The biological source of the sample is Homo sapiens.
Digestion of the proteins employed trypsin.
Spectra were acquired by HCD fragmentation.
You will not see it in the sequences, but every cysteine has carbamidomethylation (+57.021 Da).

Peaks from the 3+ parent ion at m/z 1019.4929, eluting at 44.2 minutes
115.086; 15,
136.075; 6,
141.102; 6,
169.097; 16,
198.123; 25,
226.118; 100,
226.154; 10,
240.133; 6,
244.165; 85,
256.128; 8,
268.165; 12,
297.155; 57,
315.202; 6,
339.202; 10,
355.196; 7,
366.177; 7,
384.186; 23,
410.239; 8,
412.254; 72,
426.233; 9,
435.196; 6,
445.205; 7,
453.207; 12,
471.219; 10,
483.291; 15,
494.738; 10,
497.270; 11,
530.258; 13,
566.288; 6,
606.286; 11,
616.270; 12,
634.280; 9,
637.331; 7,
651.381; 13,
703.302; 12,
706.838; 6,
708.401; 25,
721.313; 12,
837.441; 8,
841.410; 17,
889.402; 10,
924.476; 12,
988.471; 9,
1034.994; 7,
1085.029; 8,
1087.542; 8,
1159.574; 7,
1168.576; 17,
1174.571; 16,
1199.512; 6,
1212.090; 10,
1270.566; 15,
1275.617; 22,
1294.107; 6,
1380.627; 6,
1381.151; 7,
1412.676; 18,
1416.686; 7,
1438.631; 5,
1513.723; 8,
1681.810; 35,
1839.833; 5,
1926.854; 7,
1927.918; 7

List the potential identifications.
#1 PQASSYSPAVAASSAPATHTSYSEGPAAPAPK - 99%

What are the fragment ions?
226.118 (b2); 244.165 (y2); 412.254 (y4); 297.155 (b3); 1681.810 (y17); 708.401 (y8); 198.123 (a2); 384.186 (b4); 1275.617 (y13); 1412.676 (y14); 841.410 (y17^2); 1168.576 (y25^2); 169.097 (PA internal); 1174.571 (y12); 483.291 (y5); 651.381 (y7); 453.207 (b5-H2O); 721.313 (b7); 703.302 (b7-H2O); 616.270 (b6-H2O); 924.476 (y10); 268.165 (PAV internal); 606.286 (a6); 497.270 (PAVAAS internal); 1212.090 (y26^2); 226.154 (y2-H2O); 339.202 (PAVA internal); 889.402 (b9); 471.219 (b5); 988.471 (b10); 634.280 (b6); 837.441 (y9); 410.239 (PAVAA internal); 256.128 (SPA internal); 1513.723 (y15); 1087.542 (y11); 1034.994 (y22^2); 355.196 (SPAV internal); 366.177 (b4-H2O); 1159.574 (y25-H2O^2); 240.133 (APA internal); 706.838 (y14^2); 141.102 (PA-CO internal); 315.202 (y3); 136.075 (imm Y)

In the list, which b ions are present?
b2, b3, b4, b5, b6, b7, b9 and b10.

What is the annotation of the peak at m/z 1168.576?
The peak at m/z 1168.576 is y25^2: the last 25 residues (PAVAASSAPATHTSYSEGPAAPAPK), charge 2+.

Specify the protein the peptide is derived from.
LIM domain-binding protein 3 (LDB3, O75112), residues 363 to 394.